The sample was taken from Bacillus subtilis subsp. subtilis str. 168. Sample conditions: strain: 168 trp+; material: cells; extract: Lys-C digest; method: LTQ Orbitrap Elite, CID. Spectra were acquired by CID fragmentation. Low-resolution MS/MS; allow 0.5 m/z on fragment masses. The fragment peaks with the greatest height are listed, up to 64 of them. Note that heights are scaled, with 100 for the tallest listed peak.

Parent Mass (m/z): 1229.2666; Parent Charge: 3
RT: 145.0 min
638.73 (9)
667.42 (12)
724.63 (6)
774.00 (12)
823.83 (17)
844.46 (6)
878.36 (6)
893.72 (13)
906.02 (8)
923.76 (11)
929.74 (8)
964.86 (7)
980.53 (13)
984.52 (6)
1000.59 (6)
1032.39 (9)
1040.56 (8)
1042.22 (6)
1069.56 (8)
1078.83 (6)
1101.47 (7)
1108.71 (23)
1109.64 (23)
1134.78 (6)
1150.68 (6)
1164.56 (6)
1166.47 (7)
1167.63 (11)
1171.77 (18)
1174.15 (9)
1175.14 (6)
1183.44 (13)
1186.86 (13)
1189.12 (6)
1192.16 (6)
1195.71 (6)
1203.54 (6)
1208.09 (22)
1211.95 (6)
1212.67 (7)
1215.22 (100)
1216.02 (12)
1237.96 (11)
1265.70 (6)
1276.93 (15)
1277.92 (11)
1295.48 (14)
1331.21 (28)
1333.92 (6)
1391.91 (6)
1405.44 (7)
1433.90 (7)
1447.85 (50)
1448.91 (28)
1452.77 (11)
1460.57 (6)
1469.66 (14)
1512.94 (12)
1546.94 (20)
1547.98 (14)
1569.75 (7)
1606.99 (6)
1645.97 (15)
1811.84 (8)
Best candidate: no peptide assigned
Measured neutral mass: 3684.778 Da